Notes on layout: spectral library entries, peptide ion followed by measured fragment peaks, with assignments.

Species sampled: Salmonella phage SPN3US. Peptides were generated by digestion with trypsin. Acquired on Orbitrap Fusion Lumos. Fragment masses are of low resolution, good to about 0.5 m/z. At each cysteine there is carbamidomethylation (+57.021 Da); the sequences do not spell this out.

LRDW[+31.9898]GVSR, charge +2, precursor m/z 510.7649
110.1 123
112.1 136
115.2 208
120.1 145
129.1 335
130.1 195
136.1 160
147.2 200
156.1 112
157.1 115 y1-18
158.1 297 y1-17
171.1 125
175.2 999 y1
185.2 146
187.1 138
201.2 169
202.2 131
211.2 173
227.2 121
235.1 130
244.2 206 y2-18
245.2 638 y2-17
249.0 131
253.2 580 b2-17
262.1 218 y2
270.2 259 b2
288.2 268
311.3 122
313.5 265
343.2 132 y3-18
366.2 213
368.2 116 b3-17
375.6 130
382.2 113
385.2 492 b3
386.3 122 b3 iso1
401.5 217
402.3 612
418.2 209 y4
445.7 229
461.4 111
473.2 121
479.6 122
488.2 127
489.1 238
490.1 134
493.0 221
494.0 184
501.7 986 precursor-18^2
502.4 739
603.3 165 b4
619.2 727
636.4 681 y5
660.3 230 b5
731.4 360
733.2 214
751.3 981 y6
759.4 508 b6
795.4 162
818.5 214
828.4 210 b7-18
846.4 315 b7
864.4 278
890.5 274
Certainty: probable, 90%